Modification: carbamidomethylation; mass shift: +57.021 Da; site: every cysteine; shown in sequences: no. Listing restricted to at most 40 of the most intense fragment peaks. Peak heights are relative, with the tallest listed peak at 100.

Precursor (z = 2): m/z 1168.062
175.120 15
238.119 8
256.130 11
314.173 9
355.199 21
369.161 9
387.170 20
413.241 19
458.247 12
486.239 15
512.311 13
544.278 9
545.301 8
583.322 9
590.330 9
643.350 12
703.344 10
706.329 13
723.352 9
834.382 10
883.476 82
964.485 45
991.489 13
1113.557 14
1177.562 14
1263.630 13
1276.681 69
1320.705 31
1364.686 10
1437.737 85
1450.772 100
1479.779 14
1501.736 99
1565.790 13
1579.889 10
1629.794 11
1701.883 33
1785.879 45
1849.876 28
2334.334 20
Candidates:
1. MPSAVGYQPNLADEM[Oxidation]GLLQER, probability 90%
Elemental formula: C99H159N27O34S2
Calculated mass: 2334.0984 Da
Species: Streptomyces rimosus
Precursor neutral mass: 2334.109 Da
Residues the ladder does not order: M1-A4, G6-Y7, P9-L11, A12-D13, E14-L17, L18-E20
Fragment matches: 175.120: y1, 545.301: y4, 991.489: y8, 1177.562: y10, 1501.736: y13, 1629.794: y14, 1849.876: y16, 387.170: b4, 486.239: b5, 706.329: b7, 834.382: b8, 1113.557: y10-64, 1437.737: y13-64, 1565.790: y14-64, 1785.879: y16-64, 369.161: b4-18, 458.247: a5, 238.119: internal-PSA-18, 256.130: internal-PSA, 355.199: internal-PSAV

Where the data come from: The biological source of the sample is Streptomyces rimosus subsp. rimosus. Conditions of this sample: material: cells. The protein sample was treated with trypsin for digestion. Source instrument: Q Exactive HF. The software merged each recognised isotope cluster into one peak at charge 1.